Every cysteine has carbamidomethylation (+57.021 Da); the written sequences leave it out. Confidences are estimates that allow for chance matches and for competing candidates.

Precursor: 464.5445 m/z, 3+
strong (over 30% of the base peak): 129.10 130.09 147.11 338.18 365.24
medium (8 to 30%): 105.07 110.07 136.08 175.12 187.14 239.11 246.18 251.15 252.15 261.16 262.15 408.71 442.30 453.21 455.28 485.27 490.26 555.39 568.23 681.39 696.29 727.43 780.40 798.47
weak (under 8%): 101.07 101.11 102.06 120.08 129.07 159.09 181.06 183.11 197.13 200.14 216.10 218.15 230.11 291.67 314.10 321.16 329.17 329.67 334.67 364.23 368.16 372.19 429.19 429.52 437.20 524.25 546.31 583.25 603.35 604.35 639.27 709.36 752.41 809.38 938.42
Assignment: SQTHELGADDYR (99%)
PTMs: none
Elemental formula: C57H86N18O23
Monoisotopic mass: 1390.6113 Da
Share of listed intensity explained: 26%
Bonds covered: 9 of 11
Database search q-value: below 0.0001
Protein's organism: Nematostella vectensis
Observed mass: 1390.612 Da
Assignments:
- imm Q, 101.07
- imm E, 102.06
- imm H, 110.07
- imm Y, 136.08
- y1, 175.12
- b2, 216.10
- y2-NH3, 321.16
- y2, 338.18
- internal THE, 368.16
- y3, 453.21
- y4, 568.23
- b5, 583.25
- y5, 639.27
- y6, 696.29
- y7, 809.38
- y8, 938.42

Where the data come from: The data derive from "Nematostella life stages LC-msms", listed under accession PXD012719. Sample: Nematostella vectensis. The enzyme used for digestion was trypsin. Instrument: Q Exactive (fragmentation by HCD).